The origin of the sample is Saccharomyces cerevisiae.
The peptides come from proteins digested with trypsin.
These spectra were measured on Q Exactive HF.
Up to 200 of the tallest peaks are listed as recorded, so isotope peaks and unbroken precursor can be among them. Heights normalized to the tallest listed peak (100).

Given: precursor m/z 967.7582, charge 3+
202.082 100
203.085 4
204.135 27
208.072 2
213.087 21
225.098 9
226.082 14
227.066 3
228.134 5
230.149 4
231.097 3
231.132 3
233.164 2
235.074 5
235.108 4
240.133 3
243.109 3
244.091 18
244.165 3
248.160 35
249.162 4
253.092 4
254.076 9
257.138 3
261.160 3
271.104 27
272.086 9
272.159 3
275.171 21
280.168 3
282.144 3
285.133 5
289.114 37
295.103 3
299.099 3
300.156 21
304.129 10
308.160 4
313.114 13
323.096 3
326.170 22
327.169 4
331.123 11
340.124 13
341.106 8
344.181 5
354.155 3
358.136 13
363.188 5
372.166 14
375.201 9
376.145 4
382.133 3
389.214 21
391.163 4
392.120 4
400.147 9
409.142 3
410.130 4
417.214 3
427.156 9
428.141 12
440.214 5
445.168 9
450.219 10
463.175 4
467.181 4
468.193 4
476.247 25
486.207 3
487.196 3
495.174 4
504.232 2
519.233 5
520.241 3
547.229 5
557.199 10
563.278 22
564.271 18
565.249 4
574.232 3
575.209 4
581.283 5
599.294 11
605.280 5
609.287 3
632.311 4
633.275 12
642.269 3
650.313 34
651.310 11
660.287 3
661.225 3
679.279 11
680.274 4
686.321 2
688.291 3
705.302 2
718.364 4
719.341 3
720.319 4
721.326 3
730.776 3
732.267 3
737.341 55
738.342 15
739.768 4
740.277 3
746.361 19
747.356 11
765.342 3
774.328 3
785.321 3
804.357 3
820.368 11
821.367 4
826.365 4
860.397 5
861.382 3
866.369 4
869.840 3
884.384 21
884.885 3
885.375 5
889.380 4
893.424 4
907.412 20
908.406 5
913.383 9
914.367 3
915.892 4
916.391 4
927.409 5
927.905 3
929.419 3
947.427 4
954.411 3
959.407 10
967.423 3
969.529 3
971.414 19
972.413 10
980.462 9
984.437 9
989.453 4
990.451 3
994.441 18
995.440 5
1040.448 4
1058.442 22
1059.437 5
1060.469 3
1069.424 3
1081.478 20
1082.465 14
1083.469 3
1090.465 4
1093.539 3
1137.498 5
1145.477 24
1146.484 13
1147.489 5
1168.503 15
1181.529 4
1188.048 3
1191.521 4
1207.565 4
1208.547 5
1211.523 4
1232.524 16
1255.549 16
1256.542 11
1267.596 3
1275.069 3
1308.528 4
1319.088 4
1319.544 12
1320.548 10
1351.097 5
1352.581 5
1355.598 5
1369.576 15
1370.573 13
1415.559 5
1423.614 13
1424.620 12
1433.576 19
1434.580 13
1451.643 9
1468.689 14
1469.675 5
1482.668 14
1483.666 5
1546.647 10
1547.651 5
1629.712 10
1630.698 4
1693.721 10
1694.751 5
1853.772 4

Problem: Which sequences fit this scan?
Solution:
1. SNSSSFLNFSHFLNSSSSSM(+15.99)SSSSNAGK - 99%

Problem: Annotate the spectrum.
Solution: y2 = 204.14; y3 = 275.17; y4 = 389.21; y5 = 476.25; y6 = 563.28; y6++ = 282.14; y7 = 650.31; y8 = 737.34; y9 = 884.38; y10 = 971.41; y10++ = 486.21; y11 = 1058.44; y12 = 1145.48; y13 = 1232.52; y14 = 1319.54; y15 = 1433.58; y16 = 1546.65; y17 = 1693.72; y18++ = 915.89; y19++ = 959.41; b2 = 202.08; b3 = 289.11; b4 = 376.15; b5 = 463.18; b9 = 984.44; b11 = 1208.55; b12 = 1355.60; b13 = 1468.69; y7-H2O = 632.31; y7-NH3 = 633.28; y8-H2O = 719.34; y8-NH3 = 720.32; y9-H2O = 866.37; y10-CH4SO = 907.41; y11-CH4SO = 994.44; y11-H2O = 1040.45; y13-CH4SO = 1168.50; y15-H2O = 1415.56; y16-CH4SO = 1482.67; y19-CH4SO++ = 927.41; y21-NH3++ = 1081.48; y22-H2O++ = 1137.50; y23-NH3++ = 1211.52; b3-H2O = 271.10; b3-NH3 = 272.09; b4-H2O = 358.14; b5-H2O = 445.17; b11-NH3 = 1191.52; b13-NH3 = 1451.64; b15-H2O++ = 826.37; b27-NH3++ = 1369.58; internal SH = 225.10; internal LN = 228.13; internal FL-CO = 233.16; internal SM(+15.99) = 235.07; internal SF = 235.11; internal NAG = 243.11; internal HF-CO = 257.14; internal FL = 261.16; internal HF = 285.13; internal FSH-H2O = 354.16; internal FSH = 372.17; internal FLN = 375.20; internal FSHF = 519.23; b2 isotope = 203.09; internal FSHF isotope = 520.24; y8-NH3 isotope = 721.33; y8 isotope = 738.34; y18++ isotope = 916.39; y19-CH4SO++ isotope = 927.91; y10 isotope = 972.41; y11-CH4SO isotope = 995.44; y11 isotope = 1059.44; y12 isotope = 1146.48; y12 2nd isotope = 1147.49; y14 isotope = 1320.55; y15 isotope = 1434.58; y16-CH4SO isotope = 1483.67; y16 isotope = 1547.65